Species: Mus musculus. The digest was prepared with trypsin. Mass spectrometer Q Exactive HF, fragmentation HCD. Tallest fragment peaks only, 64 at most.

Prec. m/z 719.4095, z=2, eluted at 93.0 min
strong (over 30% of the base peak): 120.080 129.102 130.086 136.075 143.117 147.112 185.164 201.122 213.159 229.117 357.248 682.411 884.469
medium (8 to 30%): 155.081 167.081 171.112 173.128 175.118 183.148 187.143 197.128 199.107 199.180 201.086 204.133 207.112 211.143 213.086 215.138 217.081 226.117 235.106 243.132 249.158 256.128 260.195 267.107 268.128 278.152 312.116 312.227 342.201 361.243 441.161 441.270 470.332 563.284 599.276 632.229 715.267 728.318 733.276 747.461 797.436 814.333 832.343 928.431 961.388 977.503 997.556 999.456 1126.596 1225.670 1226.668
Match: LVVEISDPDLPLK
P(correct): 0.99
Lower-ranked matches: none
PTMs: none; Chemical formula: C66H112N14O21; Calculated monoisotopic mass: 1436.8126 Da; Mass error: -5.7 ppm; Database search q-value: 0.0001; From protein: Myosin-binding protein C, fast-type (Mybpc2, Q5XKE0); Position in protein: 271-283; Neutral mass: 1436.804 Da
Ions assigned: 185.164 is a2+; 129.102 is y1-H2O+; 213.159 is b2+; 357.248 is y3+; 682.411 is y6+; 147.112 is y1+; 130.086 is y1-NH3+; 884.469 is y8+; 470.332 is y4+; 997.556 is y9+; 1126.596 is y10+; 1226.668 is y11+ M+1; 312.227 is b3+; 1225.670 is y11+; 441.270 is b4+; 260.195 is y2+; 342.201 is int VEI; 797.436 is y7+
Apparently also in the isolation window: TDDHYTVETDSFSSVLTIK, charge 3, m/z 720.01; its peaks: 217.081 is b2+; 361.243 is y3+; 632.229 is b5+; 733.276 is b6+; 747.461 is y7+; 832.343 is b7+; 961.388 is b8+